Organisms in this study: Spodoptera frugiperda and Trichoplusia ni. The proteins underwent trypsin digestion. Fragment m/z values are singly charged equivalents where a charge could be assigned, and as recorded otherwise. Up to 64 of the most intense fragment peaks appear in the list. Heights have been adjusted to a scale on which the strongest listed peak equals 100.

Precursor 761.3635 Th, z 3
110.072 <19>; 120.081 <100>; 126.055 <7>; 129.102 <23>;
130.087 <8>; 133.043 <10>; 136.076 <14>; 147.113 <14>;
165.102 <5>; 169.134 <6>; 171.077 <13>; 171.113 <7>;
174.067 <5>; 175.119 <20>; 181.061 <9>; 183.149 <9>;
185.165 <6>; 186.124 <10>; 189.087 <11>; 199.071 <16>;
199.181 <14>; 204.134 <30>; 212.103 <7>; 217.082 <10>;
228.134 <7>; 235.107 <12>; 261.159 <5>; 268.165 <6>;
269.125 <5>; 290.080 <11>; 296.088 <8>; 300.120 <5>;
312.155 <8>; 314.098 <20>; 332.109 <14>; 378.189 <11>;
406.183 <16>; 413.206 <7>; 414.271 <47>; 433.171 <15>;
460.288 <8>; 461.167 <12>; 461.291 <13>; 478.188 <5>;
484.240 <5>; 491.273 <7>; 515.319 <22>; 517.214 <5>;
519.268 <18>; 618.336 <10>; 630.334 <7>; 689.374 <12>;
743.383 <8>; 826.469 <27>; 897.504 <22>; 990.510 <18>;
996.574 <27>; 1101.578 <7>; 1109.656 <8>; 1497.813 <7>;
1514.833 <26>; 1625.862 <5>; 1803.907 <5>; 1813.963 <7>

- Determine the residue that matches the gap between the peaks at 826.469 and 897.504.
  The observed gap, 71.035, agrees with the residue mass of alanine (A), 71.037.

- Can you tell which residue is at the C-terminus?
  K = lysine.

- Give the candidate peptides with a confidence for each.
  ESDFC(cam)EPGNHIVAPVDTPIGK
Certainty: almost certain, 99%
Next best: none close

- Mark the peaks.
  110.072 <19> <immonium H>; 120.081 <100> <immonium F>; 126.055 <7> <?>; 129.102 <23> <y1-H2O>;
130.087 <8> <y1-NH3>; 133.043 <10> <immonium C(cam)>; 136.076 <14> <?>; 147.113 <14> <y1>;
165.102 <5> <?>; 169.134 <6> <?>; 171.077 <13> <?>; 171.113 <7> <internal VA>;
174.067 <5> <?>; 175.119 <20> <?>; 181.061 <9> <?>; 183.149 <9> <?>;
185.165 <6> <?>; 186.124 <10> <y2-H2O>; 189.087 <11> <a2>; 199.071 <16> <b2-H2O>;
199.181 <14> <?>; 204.134 <30> <y2>; 212.103 <7> <?>; 217.082 <10> <b2>;
228.134 <7> <?>; 235.107 <12> <?>; 261.159 <5> <?>; 268.165 <6> <internal VAP>;
269.125 <5> <internal PGN>; 290.080 <11> <internal C(cam)E>; 296.088 <8> <?>; 300.120 <5> <?>;
312.155 <8> <internal PVD>; 314.098 <20> <b3-H2O>; 332.109 <14> <b3>; 378.189 <11> <?>;
406.183 <16> <internal PGNH>; 413.206 <7> <internal PVDT>; 414.271 <47> <y4>; 433.171 <15> <?>;
460.288 <8> <?>; 461.167 <12> <b4-H2O>; 461.291 <13> <?>; 478.188 <5> <?>;
484.240 <5> <?>; 491.273 <7> <?>; 515.319 <22> <y5>; 517.214 <5> <?>;
519.268 <18> <internal PGNHI>; 618.336 <10> <internal PGNHIV>; 630.334 <7> <?>; 689.374 <12> <?>;
743.383 <8> <?>; 826.469 <27> <y8>; 897.504 <22> <y9>; 990.510 <18> <?>;
996.574 <27> <y10>; 1101.578 <7> <?>; 1109.656 <8> <y11>; 1497.813 <7> <y15-NH3>;
1514.833 <26> <y15>; 1625.862 <5> <y16-H2O>; 1803.907 <5> <y17>; 1813.963 <7> <?>

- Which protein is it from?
  Nitrilase and fragile histidine triad fusion protein NitFhit (LOC118280477, A0A9R0DJ56, Spodoptera frugiperda), residues 159 to 179 (other genes whose proteins hold it: 1).

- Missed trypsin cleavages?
  Zero missed sites.

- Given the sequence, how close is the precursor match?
  Error in ppm: +0.1 (calculated m/z 761.3634).